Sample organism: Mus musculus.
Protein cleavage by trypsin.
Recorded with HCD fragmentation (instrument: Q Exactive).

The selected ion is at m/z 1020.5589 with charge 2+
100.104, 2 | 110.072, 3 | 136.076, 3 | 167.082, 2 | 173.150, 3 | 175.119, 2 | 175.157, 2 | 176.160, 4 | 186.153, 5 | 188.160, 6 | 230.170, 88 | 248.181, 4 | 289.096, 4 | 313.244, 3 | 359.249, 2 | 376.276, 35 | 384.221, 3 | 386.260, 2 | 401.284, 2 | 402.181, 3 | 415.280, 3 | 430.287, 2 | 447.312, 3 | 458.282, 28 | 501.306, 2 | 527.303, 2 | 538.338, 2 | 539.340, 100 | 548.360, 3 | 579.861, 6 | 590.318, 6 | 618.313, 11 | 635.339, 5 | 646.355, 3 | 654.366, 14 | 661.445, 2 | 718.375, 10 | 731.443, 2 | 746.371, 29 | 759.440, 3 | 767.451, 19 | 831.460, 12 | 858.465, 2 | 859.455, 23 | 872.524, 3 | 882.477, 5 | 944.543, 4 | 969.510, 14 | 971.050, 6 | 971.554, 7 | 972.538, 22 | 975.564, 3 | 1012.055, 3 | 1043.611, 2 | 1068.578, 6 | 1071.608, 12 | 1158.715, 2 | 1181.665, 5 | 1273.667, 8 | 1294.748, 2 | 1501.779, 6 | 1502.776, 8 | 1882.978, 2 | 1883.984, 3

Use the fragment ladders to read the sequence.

Neutral mass 2039.103 Da (precursor m/z 1020.5589, 2+).

y series, read from the C-terminus, beginning at water plus a proton (19.018):
y1 376.276: +357.258 = K(+229.16)
y2 539.340: +163.064 = Y
y3 654.366: +115.026 = D
y4 767.451: +113.085 = L/I
y5 882.477: +115.026 = D
y6 969.510: +87.033 = S
y7 1068.578: +99.068 = V
y8 1181.665: +113.087 = L/I
y9 1294.748: +113.083 = L/I
What is left from the last y ion to MH+: 745.36 = a stretch that the mass alone does not identify

b ladder, starting at 1.007 for a proton, read from the N-terminus:
b? 458.282: +457.275 = a gap that could be D + L/I, or E + V, or M + P, after taking off the terminal +229.16
b? 618.313: +160.031 = C(+57.02)
b? 746.371: +128.058 = Q
b? 859.455: +113.084 = L/I
b? 972.538: +113.083 = L/I
b? 1071.608: +99.070 = V
b? 1273.667: +202.059 = a gap that could be A + M, or D + S
b? 1501.779: +228.112 = a gap that could be D + L/I, or E + V, or M + P
Interval from the last b ion to the full peptide (MH+ less H2O): 520.32 = a gap that could be K(+229.16) + Y

What the steps support is [457.275]C(cam)QLLVSDLDYK(tmt); they leave the rest open. L stands for leucine or isoleucine, which have the same mass.

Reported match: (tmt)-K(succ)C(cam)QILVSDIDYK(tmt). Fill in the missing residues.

(tmt)-K(succ) weighs 457.274, for the gap of 457.275.
Total: 2039.101 Da calculated, 2039.103 Da from the precursor.

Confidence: probable, 90%
Assignments: y2 = 539.340; whole tag = 230.170; y1 = 376.276; b3 = 746.371; b1 = 458.282; b4 = 859.455; b5 = 972.538; y4 = 767.451; y3 = 654.366; y6 = 969.510; a4 = 831.460; b6 = 1071.608; b2 = 618.313; a3 = 718.375; b10 13C = 1502.776; b8 = 1273.667; b10 = 1501.779; a2 = 590.318; y7 = 1068.578; y5 = 882.477; y8 = 1181.665; a5 = 944.543; internal-C(cam)Q = 289.096; imm. Y = 136.076; internal-C(cam)QI = 402.181; prec-NH3(2+) = 1012.055; a6 = 1043.611; b6-H2O(2+) = 527.303; y9 = 1294.748; a1 = 430.287; y1-NH3 = 359.249